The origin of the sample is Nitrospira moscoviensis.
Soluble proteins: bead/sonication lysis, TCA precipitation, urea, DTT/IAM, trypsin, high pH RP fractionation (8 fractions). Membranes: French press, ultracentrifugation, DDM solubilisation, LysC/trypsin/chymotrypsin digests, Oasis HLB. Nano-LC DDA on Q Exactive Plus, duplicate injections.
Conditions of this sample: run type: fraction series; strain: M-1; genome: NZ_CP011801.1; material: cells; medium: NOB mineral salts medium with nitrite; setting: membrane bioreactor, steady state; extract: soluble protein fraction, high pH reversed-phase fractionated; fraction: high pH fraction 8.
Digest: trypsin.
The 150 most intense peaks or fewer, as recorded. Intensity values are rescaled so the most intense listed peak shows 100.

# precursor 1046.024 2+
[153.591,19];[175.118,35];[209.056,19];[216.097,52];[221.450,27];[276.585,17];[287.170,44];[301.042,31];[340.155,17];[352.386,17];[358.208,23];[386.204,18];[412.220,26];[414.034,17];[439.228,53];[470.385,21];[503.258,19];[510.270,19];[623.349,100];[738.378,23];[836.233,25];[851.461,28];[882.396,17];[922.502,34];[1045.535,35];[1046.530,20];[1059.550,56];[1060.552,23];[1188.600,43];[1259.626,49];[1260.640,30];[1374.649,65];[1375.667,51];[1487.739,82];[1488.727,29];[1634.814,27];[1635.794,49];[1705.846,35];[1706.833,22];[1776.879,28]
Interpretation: TGGVAAFIDAEHALDLTYAR (confidence 99%)
Mods: none
Chemical formula: C93H143N25O30
Monoisotopic mass: 2090.0433 Da
Backbone bonds with an ion: 15 of 19
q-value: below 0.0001
From protein: Protein RecA (recA, A0A0K2GE94)
Protein positions: 88-107
Precursor neutral mass: 2090.033 Da
Residues whose order the peaks leave open: T1-G3, T17-A19
Fragment matches:
623.35	y5
1487.74	y13
1374.65	y12
1059.55	y9
439.23	b6-H2O
216.10	b3
1259.63	y11
1188.60	y10
1705.85	y15
175.12	y1
922.50	y8
1260.64	y11 isotope
851.46	y7
1776.88	y16
1634.81	y14
1060.55	y9 isotope
738.38	y6
358.21	a5
510.27	y4
386.20	b5